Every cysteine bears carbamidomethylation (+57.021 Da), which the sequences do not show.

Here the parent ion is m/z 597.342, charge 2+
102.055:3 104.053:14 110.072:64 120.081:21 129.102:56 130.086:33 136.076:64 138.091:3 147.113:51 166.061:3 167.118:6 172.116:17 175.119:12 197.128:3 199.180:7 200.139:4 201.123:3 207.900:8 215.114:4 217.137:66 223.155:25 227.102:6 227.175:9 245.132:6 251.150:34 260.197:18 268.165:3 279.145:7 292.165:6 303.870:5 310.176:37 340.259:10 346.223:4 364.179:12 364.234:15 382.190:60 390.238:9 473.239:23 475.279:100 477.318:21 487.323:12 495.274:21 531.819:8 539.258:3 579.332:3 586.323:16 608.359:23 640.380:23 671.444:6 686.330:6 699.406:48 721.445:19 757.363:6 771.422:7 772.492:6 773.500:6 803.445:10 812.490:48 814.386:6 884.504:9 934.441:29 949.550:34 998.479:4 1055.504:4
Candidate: MIHILLYYK
Match confidence: 99%
Mods: none; Calculated monoisotopic mass: 1192.6678 Da; Intensity explained: 79%; Backbone bonds with an ion: 8 of 8; Protein: 26S proteasome non-ATPase regulatory subunit 10 (PSMD10, O75832); Position in protein: 154-162; Organism: Homo sapiens; Order taken from the database: none
Explained peaks: 104.053 is Imm-M; 110.072 is Imm-H; 129.102 is y1-18; 130.086 is y1-17; 136.076 is Imm-Y; 147.113 is y1; 199.180 is IL-28 internal; 217.137 is a2; 223.155 is IH-28 internal; 227.175 is IL internal; 245.132 is b2; 251.150 is IH internal; 292.165 is y2-18; 310.176 is y2; 340.259 is ILL internal; 364.179 is b3-18; 364.234 is IHI internal; 382.190 is b3; 390.238 is LLY internal; 473.239 is y3; 475.279 is y7^2; 477.318 is IHIL internal; 495.274 is b4; 531.819 is y8^2; 586.323 is y4; 608.359 is b5; 699.406 is y5; 721.445 is b6; 812.490 is y6; 884.504 is b7; 949.550 is y7

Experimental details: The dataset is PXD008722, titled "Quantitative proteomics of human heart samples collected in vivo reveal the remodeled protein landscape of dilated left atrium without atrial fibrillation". Sample from Homo sapiens. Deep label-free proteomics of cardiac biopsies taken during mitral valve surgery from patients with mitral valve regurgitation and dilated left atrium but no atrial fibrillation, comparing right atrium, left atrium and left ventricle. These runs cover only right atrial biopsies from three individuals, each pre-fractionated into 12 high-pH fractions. Recorded for this sample: material: right atrium biopsy; clinical group: mitral valve regurgitation; fraction: 7. Proteins were subjected to digestion with trypsin. The measurements used Q Exactive as the mass spectrometer and HCD for fragmentation.